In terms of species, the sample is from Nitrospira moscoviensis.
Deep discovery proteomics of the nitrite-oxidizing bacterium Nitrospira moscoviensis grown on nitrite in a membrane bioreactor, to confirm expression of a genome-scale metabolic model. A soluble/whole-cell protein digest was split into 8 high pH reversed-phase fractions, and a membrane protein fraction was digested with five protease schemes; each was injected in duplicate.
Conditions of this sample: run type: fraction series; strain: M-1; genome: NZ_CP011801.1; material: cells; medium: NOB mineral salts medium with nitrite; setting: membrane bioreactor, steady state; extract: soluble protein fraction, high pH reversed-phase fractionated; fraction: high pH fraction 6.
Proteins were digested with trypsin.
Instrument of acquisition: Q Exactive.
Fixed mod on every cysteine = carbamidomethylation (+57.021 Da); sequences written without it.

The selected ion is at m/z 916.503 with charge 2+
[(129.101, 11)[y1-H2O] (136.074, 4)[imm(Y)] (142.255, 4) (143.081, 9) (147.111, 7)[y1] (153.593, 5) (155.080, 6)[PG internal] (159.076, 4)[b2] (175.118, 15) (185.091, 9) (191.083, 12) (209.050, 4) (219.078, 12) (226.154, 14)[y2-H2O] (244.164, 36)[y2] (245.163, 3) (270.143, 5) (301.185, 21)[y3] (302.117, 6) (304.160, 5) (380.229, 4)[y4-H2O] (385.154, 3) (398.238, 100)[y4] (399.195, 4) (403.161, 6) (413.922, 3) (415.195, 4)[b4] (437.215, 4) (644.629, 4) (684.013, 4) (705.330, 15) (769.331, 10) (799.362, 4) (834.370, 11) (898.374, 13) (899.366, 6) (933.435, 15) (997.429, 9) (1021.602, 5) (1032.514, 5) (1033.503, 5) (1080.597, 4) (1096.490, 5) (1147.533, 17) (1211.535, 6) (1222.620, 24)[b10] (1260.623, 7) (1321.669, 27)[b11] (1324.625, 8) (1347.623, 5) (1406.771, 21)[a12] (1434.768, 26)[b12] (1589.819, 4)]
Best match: ASQQIIFRYDVIPGPK
Estimated confidence: 0.99
PTMs: none
Formula: C85H134N22O23
Calculated mass: 1830.9992 Da
Share of listed intensity explained: 53%
Bonds covered: 8 of 15
Measured neutral mass: 1830.991 Da
Order not fixed by the main ion series: A1-S2, I5-D10